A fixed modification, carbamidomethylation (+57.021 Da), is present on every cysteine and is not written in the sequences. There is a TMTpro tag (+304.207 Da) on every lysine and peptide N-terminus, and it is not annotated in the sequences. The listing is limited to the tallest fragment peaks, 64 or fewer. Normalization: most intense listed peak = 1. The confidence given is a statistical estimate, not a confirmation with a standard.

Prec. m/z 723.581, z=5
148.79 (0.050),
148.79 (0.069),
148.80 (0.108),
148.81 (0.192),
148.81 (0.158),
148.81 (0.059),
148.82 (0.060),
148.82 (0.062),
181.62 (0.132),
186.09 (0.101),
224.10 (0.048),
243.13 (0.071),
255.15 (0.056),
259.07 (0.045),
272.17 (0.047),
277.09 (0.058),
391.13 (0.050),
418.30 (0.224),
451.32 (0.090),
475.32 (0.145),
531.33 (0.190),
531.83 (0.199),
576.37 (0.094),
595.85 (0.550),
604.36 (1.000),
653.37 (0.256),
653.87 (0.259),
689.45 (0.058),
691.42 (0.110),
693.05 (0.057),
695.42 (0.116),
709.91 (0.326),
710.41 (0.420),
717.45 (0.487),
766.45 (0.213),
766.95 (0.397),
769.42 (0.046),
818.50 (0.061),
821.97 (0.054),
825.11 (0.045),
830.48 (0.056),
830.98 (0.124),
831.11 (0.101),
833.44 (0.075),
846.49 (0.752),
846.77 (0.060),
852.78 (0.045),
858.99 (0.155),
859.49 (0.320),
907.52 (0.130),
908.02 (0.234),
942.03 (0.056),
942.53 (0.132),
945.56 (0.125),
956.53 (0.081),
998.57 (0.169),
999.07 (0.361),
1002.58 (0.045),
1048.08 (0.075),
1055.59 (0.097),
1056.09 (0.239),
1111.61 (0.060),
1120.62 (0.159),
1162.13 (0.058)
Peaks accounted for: 604.36 b3 | 846.49 b5 | 595.85 y10²⁺ | 717.45 b4 | 710.41 y12²⁺ M+1 | 999.07 y18-H3PO4²⁺ M+1 | 709.91 y12²⁺ | 859.49 y15²⁺ M+1 | 653.87 y11²⁺ M+1 | 653.37 y11²⁺ | 1056.09 y19-H3PO4²⁺ M+1 | 908.02 y16²⁺ M+1 | 418.30 b1 | 766.45 y13²⁺ | 531.83 y9²⁺ M+1 | 531.33 y9²⁺ | 998.57 y18-H3PO4²⁺ | 858.99 y15²⁺ | 475.32 b2 | 907.52 y16²⁺ | 945.56 b6 | 695.42 y6 | 186.09 int(GQ) | 1055.59 y19-H3PO4²⁺ | 576.37 a3 | 243.13 int(EL) | 818.50 a5 | 689.45 a4 | 277.09 int(M[Oxidation]E) | 830.48 y14²⁺ | 255.15 y2-NH3 | 942.03 y17-H3PO4²⁺ | 821.97 y14-NH3²⁺ | 391.13 int(M[Oxidation]EN) | 272.17 y2 | 259.07 int(M[Oxidation]E-H2O) | 1002.58 b7
Best match: IGELEVGQM[Oxidation]ENIS[Phospho]PGQIIDEPIRPVNIPR
Estimated confidence: confident, 99%
Other contenders: none in contention
Theoretical neutral mass: 3612.8547 Da | Intensity explained: 75% | Backbone bonds with an ion: 17 of 28 | From protein: Unconventional myosin-Va (Myo5a, Q99104) | Organism: Mus musculus | Order not shown by the fragments: Q8-S13, P21-R23, P24-I27, P28-R29

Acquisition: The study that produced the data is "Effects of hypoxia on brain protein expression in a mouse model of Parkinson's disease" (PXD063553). Taxon: Mus musculus. Conditions of this sample: strain: C57BL/6J; material: substantia nigra; extract: phosphopeptide enrichment (Fe-NTA); method: TMTpro multiplex, Orbitrap LC-MS/MS; mixed conditions: alpha-synuclein monomer or preformed fibril injection, normoxia (21% oxygen) or hypoxia (11% oxygen). Protein cleavage by trypsin. Fragmentation was done with HCD.